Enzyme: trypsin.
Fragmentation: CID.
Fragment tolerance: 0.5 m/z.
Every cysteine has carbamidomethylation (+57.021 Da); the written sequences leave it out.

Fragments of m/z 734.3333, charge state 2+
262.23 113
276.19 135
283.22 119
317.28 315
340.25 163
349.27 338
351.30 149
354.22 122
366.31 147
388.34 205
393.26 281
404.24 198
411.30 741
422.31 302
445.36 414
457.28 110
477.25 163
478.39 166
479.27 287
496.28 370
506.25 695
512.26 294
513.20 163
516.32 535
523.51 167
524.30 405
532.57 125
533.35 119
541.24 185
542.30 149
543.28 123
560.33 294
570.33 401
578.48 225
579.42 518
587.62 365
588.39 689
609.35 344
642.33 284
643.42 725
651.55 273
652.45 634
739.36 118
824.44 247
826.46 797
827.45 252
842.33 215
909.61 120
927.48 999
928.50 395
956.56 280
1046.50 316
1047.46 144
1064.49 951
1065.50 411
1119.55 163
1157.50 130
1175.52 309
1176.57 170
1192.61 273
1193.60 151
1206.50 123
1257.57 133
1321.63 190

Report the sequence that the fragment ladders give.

With a charge of 2+, the precursor at m/z 734.3333 amounts to 1466.652 Da as a neutral molecule.

The y series goes from the C-terminus, and its starting value is water plus a proton (19.018):
y2 262.23: +243.21 = tentatively D + K/Q, or E + N, or G + W, or R + S, order unknown
y3 349.27: +87.04 = S
y4 512.26: +162.99 = Y
y6 739.36: +227.10 = tentatively A + R, or K/Q + V, or L/I + N, order unknown
y7 826.46: +87.10 = S
y8 927.48: +101.02 = T
y9 1064.49: +137.01 = H
y10 1192.61: +128.12 = K/Q
How far from the last y ion to MH+? 275.05 = tentatively C(+57.02) + D, or F + K/Q, or K/Q + M(+15.99), order unknown

With a proton (1.007) as the starting point, the b ladder from the N-terminus reads:
b2 276.19: +275.18 = tentatively C(+57.02) + D, or F + K/Q, or K/Q + M(+15.99), order unknown
b3 404.24: +128.05 = K/Q
b4 541.24: +137.00 = H
b5 642.33: +101.09 = T
b7 842.33: +200.00 = tentatively A + E, or L/I + S, or T + V, order unknown
b8 956.56: +114.23 = N
b9 1119.55: +162.99 = Y
b10 1206.50: +86.95 = S
b11 1321.63: +115.13 = D
(MH+ - H2O) less the final b ion: 128.02 = K/Q

From b 842.33, y 739.36 and the neutral mass: 113.02 = L/I

Combined: [gap 275.18](K/Q)HTSLNYSD(K/Q). These steps give only the mass of each gap. L stands for leucine or isoleucine, which have the same mass.

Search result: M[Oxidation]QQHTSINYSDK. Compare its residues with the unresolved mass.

Gap 275.18 -> M[Oxidation]Q (275.094)
Calculated mass 1466.646 Da; observed 1466.652 Da.

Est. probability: 0.99
Peaks accounted for: y2 (262.23); b2 (276.19); y3 (349.27); b3 (404.24); y4 (512.26); b4 (541.24); b9++ (560.33); b5 (642.33); y6 (739.36); b7-H2O (824.44); y7 (826.46); y7 M+1 (827.45); b7 (842.33); y8 (927.48); y8 M+1 (928.50); b8 (956.56); y9 (1064.49); y9 M+1 (1065.50); b9 (1119.55); y10 (1192.61); y10 M+1 (1193.60); b10 (1206.50); b11 (1321.63)